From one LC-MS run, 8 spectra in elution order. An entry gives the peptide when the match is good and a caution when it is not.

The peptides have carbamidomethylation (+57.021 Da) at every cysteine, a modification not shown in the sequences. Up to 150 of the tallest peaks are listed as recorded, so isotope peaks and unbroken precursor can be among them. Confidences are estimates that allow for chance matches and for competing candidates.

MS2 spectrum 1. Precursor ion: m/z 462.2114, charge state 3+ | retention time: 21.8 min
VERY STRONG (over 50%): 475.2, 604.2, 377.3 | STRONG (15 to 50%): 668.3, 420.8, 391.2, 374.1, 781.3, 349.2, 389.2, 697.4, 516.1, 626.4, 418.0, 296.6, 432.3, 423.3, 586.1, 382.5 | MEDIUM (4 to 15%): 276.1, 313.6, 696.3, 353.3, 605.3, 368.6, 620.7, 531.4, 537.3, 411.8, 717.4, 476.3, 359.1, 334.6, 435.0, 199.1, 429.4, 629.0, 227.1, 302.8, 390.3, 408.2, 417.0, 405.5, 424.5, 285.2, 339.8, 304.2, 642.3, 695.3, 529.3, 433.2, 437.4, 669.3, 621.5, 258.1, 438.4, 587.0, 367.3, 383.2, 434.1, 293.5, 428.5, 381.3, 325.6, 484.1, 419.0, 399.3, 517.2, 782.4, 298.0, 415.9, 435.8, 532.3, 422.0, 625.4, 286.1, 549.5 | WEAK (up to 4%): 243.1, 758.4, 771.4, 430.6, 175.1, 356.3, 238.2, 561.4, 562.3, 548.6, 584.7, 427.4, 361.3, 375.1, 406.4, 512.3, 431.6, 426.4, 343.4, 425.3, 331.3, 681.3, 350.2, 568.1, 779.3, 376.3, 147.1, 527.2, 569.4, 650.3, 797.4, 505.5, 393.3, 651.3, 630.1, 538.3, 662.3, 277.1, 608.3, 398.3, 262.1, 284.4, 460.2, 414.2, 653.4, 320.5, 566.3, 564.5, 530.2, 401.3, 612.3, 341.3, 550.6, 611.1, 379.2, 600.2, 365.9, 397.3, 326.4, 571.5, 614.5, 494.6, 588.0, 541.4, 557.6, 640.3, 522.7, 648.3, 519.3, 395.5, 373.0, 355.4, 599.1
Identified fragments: y4 (475.2), y5 (604.2), b5 (668.3), b6^2 or b3-17 (391.2), b6 (781.3), y3 (418.0), y5 iso1 (605.3), b4 (537.3), y6 (717.4), y4 iso1 (476.3), y6^2 (359.1), b5^2 (334.6), b3 (408.2), b5 iso1 (669.3), y3 iso1 (419.0), b6 iso1 (782.4), y1 (175.1), b4 iso1 (538.3)
Likeliest peptide: K(fo)NHEMLEGNER [0.80]

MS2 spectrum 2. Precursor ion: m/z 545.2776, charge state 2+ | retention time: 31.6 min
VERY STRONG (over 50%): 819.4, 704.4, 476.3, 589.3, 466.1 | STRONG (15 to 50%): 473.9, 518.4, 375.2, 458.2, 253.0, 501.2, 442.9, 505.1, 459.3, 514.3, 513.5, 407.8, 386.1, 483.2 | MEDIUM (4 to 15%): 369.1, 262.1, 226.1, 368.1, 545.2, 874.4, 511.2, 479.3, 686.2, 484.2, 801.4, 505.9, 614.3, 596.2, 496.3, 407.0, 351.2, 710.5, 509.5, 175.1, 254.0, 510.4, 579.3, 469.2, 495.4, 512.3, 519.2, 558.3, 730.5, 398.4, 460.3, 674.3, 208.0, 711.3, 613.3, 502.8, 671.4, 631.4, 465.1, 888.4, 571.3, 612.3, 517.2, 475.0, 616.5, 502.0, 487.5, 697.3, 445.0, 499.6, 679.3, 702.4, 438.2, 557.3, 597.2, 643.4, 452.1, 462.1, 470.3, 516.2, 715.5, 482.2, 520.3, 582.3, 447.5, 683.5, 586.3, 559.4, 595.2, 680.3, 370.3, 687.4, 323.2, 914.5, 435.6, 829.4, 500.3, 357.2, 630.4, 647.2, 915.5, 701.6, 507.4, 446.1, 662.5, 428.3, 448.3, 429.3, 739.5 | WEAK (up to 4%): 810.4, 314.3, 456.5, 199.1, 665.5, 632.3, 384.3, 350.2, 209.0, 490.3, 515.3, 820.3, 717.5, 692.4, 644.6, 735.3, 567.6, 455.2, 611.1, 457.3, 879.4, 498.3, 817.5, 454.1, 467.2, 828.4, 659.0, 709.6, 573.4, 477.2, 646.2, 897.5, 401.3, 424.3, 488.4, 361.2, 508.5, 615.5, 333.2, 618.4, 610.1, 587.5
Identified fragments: y7 (819.4), y6 (704.4), y4 (476.3), y5 (589.3), y3 (375.2), y4-18 or b8^2 (458.2), b2-18 (253.0), b4 (501.2), b3 (386.1), b4-18 (483.2), b3-17 (369.1), y2 (262.1), b3-18 (368.1), y7-18 (801.4), b5 (614.3), b5-18 (596.2), y1 (175.1), y5-18 (571.3), b4 iso1 (502.0), b6-18 (697.3), b3-17 iso1 (370.3), b7-18 (810.4), y7 iso1 (820.3), b7 (828.4), y4 iso1 (477.2)
Likeliest peptide: (fo)-NKDDLTLSR [0.85]

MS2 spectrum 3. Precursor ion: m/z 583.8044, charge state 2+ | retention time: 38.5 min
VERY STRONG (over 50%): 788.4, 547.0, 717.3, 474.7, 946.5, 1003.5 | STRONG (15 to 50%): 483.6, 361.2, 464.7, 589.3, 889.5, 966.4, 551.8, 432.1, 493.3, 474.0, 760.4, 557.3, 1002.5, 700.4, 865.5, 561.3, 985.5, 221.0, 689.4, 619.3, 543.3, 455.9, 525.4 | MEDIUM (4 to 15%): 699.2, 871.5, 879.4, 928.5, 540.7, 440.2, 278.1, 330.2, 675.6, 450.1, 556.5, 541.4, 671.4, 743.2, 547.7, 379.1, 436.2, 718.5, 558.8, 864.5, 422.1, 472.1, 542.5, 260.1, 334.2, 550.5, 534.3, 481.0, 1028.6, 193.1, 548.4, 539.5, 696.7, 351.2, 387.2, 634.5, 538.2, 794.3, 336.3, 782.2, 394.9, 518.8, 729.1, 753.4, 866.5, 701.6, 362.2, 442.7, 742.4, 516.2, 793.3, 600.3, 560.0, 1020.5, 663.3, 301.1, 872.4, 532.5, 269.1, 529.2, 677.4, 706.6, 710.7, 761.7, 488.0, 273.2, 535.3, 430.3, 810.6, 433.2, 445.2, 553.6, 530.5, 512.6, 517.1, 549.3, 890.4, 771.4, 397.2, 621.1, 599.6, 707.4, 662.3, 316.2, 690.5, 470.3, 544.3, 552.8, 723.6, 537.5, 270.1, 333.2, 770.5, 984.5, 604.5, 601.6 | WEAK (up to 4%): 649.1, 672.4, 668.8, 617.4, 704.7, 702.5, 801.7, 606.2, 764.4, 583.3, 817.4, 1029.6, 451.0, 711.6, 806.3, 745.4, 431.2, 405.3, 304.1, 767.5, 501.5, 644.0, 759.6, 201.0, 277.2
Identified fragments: y7 (788.4), y6 (717.3), y9 (946.5), y10 (1003.5), y3 (361.2), y9-18^2 (464.7), y5 (589.3), y8 (889.5), b5-18 (432.1), b10-18 (1002.5), b6-17 (561.3), y10-18 (985.5), b2 (221.0), y8-18 (871.5), a9 (879.4), b3 (278.1), b5 (450.1), b4 (379.1), y6 iso1 (718.5), a2 (193.1), y3 iso1 (362.2), b10 (1020.5), b5-18 iso1 (433.2), y7-17 (771.4), b5 iso1 (451.0), b8 (806.3)
Likeliest peptide: YGGTAQS(fo)LTLK [0.50]; alternatively YGGTAQSLT(fo)LK [0.30]
Same sequence; the site is what is uncertain.

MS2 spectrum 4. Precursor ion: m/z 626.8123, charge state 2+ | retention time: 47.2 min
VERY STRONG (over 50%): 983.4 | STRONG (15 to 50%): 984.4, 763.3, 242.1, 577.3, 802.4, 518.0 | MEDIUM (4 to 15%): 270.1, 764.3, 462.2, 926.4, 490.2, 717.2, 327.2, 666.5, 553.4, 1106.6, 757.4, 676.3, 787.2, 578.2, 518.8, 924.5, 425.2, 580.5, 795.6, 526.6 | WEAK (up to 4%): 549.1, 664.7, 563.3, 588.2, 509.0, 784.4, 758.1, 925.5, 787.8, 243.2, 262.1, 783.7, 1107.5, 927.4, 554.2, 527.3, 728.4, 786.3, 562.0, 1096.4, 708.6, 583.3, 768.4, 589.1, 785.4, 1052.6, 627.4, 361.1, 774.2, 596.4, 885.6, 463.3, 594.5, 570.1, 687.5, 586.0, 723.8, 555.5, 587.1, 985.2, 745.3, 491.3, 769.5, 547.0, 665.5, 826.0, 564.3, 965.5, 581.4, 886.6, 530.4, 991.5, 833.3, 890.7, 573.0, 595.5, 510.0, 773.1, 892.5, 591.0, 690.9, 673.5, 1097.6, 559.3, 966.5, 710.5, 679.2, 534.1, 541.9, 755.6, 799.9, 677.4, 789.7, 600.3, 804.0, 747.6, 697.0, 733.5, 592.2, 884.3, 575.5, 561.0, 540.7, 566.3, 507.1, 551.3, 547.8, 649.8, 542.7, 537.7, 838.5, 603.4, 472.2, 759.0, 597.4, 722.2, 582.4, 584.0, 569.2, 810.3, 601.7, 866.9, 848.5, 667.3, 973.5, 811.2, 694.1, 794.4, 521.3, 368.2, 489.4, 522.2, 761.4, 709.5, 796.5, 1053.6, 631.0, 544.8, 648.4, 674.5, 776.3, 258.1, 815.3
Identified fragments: y8 (983.4), y8 iso1 (984.4), y6 (763.3), a2 (242.1), y5 (577.3), b2 (270.1), y6 iso1 (764.3), a4 (462.2), y7 (926.4), y4 or b4 (490.2), b3 (327.2), b9 (1106.6), b5 (676.3), y5 iso1 (578.2), y2 (262.1), b9 iso1 (1107.5), y7 iso1 (927.4), y9 (1096.4), y3 (361.1), b8 (991.5), y9 iso1 (1097.6), b5 iso1 (677.4)
Likeliest peptide: K(fo)IGYWSEVDK [0.80]; alternatively (fo)-KIGYWSEVDK [0.10]
Same sequence; the site is what is uncertain.

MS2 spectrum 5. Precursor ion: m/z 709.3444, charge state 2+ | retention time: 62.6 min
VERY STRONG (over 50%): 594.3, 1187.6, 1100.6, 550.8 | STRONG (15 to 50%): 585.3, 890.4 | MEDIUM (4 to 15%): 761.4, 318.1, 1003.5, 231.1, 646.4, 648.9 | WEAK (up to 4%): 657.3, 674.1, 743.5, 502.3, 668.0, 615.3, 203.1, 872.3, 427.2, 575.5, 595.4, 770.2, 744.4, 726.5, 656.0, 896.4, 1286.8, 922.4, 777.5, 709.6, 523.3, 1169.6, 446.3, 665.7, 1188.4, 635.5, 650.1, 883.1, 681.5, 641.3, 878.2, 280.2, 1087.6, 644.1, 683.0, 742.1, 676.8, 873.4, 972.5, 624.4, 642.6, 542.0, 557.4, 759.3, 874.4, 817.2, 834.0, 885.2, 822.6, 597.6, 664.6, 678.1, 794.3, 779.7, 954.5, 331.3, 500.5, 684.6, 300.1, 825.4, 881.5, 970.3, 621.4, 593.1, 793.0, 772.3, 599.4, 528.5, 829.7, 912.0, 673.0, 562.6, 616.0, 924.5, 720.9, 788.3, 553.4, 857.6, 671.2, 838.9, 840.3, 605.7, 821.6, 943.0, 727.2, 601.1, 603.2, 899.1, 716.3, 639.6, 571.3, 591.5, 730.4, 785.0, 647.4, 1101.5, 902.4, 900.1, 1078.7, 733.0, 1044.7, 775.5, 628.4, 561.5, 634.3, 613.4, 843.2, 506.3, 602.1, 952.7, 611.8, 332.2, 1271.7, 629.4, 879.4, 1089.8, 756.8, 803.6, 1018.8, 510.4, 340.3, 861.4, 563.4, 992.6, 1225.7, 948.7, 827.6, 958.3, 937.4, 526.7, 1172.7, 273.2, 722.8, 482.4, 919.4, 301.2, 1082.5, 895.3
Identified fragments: y11^2 (594.3), y11 (1187.6), y10 (1100.6), y10^2 (550.8), y11-18^2 (585.3), y8 (890.4), y7 (761.4), b3 (318.1), y9 (1003.5), b2 (231.1), y6 (646.4), b6 (657.3), y7-18 (743.5), y9^2 (502.3), a2 (203.1), y8-18 (872.3), y5 (575.5), y11-18 (1169.6), y4 (446.3), y8-18 iso1 (873.4), y6 iso1 (647.4), y10 iso1 (1101.5)
Likeliest peptide: MVSPIES(fo)AEDLAK [0.90]

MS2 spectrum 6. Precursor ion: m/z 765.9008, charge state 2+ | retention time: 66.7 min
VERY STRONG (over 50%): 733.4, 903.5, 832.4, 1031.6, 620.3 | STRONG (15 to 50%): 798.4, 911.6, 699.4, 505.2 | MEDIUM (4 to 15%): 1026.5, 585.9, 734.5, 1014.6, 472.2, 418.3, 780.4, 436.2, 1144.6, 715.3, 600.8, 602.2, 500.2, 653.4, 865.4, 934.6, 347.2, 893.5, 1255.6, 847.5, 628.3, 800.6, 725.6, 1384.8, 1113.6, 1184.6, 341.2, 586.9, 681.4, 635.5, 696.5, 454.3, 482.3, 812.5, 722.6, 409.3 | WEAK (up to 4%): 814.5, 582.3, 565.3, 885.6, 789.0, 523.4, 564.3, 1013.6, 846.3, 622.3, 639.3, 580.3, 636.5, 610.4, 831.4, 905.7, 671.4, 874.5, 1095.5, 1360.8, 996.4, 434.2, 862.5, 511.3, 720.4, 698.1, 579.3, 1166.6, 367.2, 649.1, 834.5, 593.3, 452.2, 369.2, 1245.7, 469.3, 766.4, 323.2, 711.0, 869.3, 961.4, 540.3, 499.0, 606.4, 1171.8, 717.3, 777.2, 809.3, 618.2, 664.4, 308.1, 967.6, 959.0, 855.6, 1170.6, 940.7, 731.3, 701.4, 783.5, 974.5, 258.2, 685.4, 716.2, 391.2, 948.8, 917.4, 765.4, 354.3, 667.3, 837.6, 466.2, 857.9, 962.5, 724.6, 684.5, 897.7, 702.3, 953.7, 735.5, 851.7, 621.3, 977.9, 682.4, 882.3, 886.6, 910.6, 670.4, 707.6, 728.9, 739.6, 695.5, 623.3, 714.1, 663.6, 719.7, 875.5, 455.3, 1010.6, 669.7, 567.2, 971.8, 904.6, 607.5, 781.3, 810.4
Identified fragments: y7 (733.4), y9 (903.5), y8 (832.4), y10 (1031.6), y6 (620.3), b8 (798.4), b9 (911.6), b7 (699.4), y5 (505.2), b10 (1026.5), y7 iso1 (734.5), y10-17 (1014.6), a5 (472.2), y4 (418.3), b8-18 (780.4), y11 (1144.6), b5 (500.2), y3 (347.2), b9-18 (893.5), b13 (1255.6), b6 (628.3), b11 (1113.6), b12 (1184.6), b5-18 (482.3), y8-18 (814.5), y9-18 (885.6), y10-18 (1013.6), b6-18 (610.4), b11-18 (1095.5), y13 (1360.8), b12-18 (1166.6), b4-18 (369.2), y12 (1245.7), y6 iso1 (621.3), y9-18 iso1 (886.6), y9 iso1 (904.6), b8-18 iso1 (781.3)
Likeliest peptide: GLS(fo)TLQAVLDSAAEK [0.40]; alternatively (fo)-GLSTLQAVLDSAAEK [0.40]; alternatively GLST(fo)LQAVLDSAAEK [0.05]
Same sequence; the site is what is uncertain.

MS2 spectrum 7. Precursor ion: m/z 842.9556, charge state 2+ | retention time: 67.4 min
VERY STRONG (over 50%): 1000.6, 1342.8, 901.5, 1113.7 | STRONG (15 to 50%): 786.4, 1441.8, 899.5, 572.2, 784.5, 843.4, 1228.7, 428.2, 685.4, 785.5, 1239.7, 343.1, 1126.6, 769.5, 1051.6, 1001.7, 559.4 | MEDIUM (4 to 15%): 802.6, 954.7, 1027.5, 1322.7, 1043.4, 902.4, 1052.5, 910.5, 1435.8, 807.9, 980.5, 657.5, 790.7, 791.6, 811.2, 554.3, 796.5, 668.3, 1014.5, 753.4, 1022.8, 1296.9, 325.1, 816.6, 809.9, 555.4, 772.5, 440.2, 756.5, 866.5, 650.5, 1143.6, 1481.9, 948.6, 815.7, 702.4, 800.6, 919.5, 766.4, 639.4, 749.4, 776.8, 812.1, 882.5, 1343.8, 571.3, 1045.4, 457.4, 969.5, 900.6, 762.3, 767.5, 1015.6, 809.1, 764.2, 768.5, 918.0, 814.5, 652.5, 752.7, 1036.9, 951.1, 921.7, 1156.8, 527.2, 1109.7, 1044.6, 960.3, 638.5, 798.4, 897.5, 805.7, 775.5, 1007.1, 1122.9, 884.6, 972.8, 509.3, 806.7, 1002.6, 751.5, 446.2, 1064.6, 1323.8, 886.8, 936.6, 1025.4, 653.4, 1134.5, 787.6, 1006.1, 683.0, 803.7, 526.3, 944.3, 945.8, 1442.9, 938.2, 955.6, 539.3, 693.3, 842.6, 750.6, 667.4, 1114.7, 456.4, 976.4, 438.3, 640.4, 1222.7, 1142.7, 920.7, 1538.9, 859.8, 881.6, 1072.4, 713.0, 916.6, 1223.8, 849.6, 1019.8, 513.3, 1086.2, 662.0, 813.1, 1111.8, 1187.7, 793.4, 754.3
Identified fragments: y9 (1000.6), y12 (1342.8), y8 (901.5), y10 (1113.7), y7 (786.4), y13 (1441.8), b8 (899.5), b5 (572.2), b7 (784.5), y11 (1228.7), y4-18 (428.2), b6 (685.4), b11 (1239.7), b3 (343.1), b10 (1126.6), y7-17 (769.5), y9 iso1 (1001.7), y5 (559.4), b9 (1027.5), y8 iso1 (902.4), a6 (657.5), b5-18 (554.3), b6-17 (668.3), b3-18 (325.1), b4-17 (440.2), a7 (756.5), b13 (1481.9), b7-18 (766.4), b8-17 (882.5), y12 iso1 (1343.8), b4 (457.4), b8 iso1 (900.6), y4 (446.2), y7 iso1 (787.6), y13 iso1 (1442.9), b6-18 (667.4), y10 iso1 (1114.7), b11-17 (1222.7), b14 (1538.9), b11-17 iso1 (1223.8)
Likeliest peptide: DKVNDIVDQVIT(fo)IGK [0.85]

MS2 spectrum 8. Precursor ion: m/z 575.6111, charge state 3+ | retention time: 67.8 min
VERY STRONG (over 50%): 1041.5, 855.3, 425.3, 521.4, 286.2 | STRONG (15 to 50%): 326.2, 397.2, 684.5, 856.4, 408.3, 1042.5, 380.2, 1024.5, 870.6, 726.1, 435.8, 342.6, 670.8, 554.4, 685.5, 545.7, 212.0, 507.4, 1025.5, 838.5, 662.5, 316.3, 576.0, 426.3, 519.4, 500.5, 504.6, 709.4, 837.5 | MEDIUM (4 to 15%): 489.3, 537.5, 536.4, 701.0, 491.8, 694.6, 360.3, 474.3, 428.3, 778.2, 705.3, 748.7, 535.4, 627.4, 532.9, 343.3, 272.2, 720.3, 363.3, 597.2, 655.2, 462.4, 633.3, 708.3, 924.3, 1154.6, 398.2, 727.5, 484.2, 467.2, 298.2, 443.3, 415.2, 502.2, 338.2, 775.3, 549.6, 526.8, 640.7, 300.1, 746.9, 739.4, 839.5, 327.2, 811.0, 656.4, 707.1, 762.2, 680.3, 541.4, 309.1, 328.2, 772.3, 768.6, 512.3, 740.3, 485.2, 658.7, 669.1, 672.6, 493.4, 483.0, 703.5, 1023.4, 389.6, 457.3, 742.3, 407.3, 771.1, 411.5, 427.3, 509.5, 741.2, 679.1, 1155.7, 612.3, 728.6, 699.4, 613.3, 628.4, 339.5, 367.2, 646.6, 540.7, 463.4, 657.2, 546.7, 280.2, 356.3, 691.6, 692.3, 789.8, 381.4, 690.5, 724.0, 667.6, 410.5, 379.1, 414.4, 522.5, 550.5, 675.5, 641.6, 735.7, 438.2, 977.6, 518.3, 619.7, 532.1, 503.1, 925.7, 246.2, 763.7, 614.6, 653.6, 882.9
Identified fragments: b8 (1041.5), b7 (855.3), b8^2 (521.4), y5^2 (286.2), y6 (684.5), b7 iso1 (856.4), b8 iso1 (1042.5), y7 (870.6), y7^2 (435.8), y5-17 (554.4), y6 iso1 (685.5), y8^2 (500.5), y3 (360.3), y4 (474.3), b7^2 (428.3), y11^2 (705.3), y12^2 (748.7), b5 (627.4), b9 (1154.6), b9 iso1 (1155.7), y2 (246.2)
Likeliest peptide: (fo)-NSSYFVEWIPNNVK [0.45]; alternatively NS(fo)SYFVEWIPNNVK [0.30]; alternatively NSS(fo)YFVEWIPNNVK [0.10]
Same sequence; the site is what is uncertain.

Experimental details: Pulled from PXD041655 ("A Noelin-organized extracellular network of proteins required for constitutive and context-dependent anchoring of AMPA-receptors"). Species in the dataset: Mus musculus and Rattus norvegicus. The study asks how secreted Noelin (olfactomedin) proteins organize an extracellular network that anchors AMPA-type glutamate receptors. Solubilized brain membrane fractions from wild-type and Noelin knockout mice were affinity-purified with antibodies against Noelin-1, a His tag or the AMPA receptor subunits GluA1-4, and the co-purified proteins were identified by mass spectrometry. Conditions of this sample: method: Orbitrap Elite, nanoLC-MS/MS, CID top-10, positive; genotype: wild type; treatment: affinity purification with anti-GluA1-4 antibody mix. Proteins were cut into peptides with trypsin. Fragmentation = CID. MS2 resolution: low (0.5 m/z tolerance).